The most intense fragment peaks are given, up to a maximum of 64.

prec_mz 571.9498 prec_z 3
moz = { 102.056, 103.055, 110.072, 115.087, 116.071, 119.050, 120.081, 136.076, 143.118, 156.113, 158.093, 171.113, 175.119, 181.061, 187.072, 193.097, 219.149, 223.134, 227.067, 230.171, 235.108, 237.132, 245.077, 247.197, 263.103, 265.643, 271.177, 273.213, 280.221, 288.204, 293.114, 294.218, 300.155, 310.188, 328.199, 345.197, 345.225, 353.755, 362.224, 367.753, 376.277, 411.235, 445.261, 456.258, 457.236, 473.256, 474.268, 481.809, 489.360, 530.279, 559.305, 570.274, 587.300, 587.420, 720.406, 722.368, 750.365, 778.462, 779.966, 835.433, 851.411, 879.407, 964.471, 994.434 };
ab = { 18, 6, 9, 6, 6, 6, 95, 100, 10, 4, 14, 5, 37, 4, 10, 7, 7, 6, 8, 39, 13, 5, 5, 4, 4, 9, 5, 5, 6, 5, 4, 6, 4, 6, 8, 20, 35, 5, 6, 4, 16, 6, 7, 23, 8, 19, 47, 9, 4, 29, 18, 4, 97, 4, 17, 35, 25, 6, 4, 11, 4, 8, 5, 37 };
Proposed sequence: (tmt)-DQGGYEDFVEGLR
Assignment confidence: 0.99
Modifications: a TMT 6/10/11-plex tag on the N-terminus
Elemental formula: C72[13C]4H113N18[15N]O26
Precursor mass error: +3.9 ppm
Explained intensity: 83%
Source protein: Myosin light chain 1/3, skeletal muscle isoform (Myl1, P05977)
Protein positions: 119-131
Taxon: Mus musculus
Interpreted peaks:
m/z 136.076: imm. Y
m/z 587.300: b4
m/z 120.081: imm. F
m/z 474.268: y4
m/z 230.171: tag ion
m/z 994.434: b7
m/z 175.119: y1
m/z 722.368: a5
m/z 345.225: y3
m/z 530.279: b3
m/z 750.365: b5
m/z 456.258: y4-H2O
m/z 345.197: b1
m/z 473.256: b2
m/z 559.305: a4
m/z 102.056: imm. E
m/z 720.406: y6
m/z 158.093: y1-NH3
m/z 235.108: DF-CO internal
m/z 835.433: y7
m/z 143.118: GL-CO internal
m/z 187.072: EG internal
m/z 879.407: b6
m/z 227.067: ED-H2O internal
m/z 328.199: y3-NH3
m/z 445.261: a2
m/z 245.077: ED internal
m/z 271.177: y2-NH3
m/z 288.204: y2
m/z 964.471: y8
m/z 171.113: GL internal
m/z 293.114: YE internal
m/z 263.103: DF internal
m/z 570.274: b4-NH3
m/z 851.411: a6
m/z 300.155: EGL internal

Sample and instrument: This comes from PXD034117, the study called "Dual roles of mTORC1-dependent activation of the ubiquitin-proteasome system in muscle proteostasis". Organism(s): Mus musculus. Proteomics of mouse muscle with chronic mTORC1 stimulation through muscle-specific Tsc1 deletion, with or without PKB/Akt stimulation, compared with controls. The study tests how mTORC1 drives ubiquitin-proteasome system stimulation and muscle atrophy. Sample conditions: material: skeletal muscle. The peptides result from digestion with trypsin. Instrument for these spectra: Q Exactive HF.